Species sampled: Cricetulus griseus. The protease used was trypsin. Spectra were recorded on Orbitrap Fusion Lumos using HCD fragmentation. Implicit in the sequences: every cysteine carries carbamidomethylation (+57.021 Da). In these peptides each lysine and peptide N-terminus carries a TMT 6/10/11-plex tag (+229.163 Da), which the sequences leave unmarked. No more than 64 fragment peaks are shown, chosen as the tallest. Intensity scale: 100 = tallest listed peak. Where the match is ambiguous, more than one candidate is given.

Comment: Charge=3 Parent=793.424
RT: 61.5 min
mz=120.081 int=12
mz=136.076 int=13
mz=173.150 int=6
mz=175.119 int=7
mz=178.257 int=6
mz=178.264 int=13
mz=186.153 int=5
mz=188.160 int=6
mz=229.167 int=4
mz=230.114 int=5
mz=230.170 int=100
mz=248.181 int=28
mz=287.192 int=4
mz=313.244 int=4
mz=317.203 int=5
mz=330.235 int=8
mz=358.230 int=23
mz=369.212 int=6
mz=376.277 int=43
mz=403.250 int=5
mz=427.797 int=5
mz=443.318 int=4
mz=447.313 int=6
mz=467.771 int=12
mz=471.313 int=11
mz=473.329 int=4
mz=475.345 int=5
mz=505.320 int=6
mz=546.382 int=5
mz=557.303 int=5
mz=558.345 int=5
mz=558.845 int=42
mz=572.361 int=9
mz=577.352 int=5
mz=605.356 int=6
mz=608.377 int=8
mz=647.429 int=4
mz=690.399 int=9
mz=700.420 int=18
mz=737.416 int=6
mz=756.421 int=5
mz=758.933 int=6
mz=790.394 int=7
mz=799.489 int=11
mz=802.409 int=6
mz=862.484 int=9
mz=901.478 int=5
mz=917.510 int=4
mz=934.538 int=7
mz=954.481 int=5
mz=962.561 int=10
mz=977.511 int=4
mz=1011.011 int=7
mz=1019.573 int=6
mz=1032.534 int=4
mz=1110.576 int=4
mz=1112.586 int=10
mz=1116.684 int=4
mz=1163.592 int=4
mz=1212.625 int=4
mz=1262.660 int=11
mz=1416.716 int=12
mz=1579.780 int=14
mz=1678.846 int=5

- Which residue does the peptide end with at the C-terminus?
  Lysine (K).

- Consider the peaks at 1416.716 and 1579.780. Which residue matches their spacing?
  The spacing of 163.064 matches tyrosine (Y), whose residue mass is 163.063.

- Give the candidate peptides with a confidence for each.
  QITQVYGFYDECLRK (secure, 99%)

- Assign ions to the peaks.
  imm. F = 120.081 | imm. Y = 136.076 | tag ion = 230.170 | a1 = 330.235 | b1 = 358.230 | y1 = 376.277 | y4 2+ = 403.250 | a2 = 443.318 | y5 2+ = 467.771 | b2 = 471.313 | b3 = 572.361 | b4 = 700.420 | y10 2+ = 790.394 | b5 = 799.489 | y5-NH3 = 917.510 | y5 = 934.538 | y13 2+ = 954.481 | b6 = 962.561 | b7 = 1019.573 | y6-NH3 = 1032.534 | y7 = 1212.625 | y9 = 1416.716 | y10 = 1579.780 | y11 = 1678.846

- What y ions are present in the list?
  y1, y4, y5, y7, y9, y10, y11 and y13.

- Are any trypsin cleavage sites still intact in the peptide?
  Uncut after R14; total 1.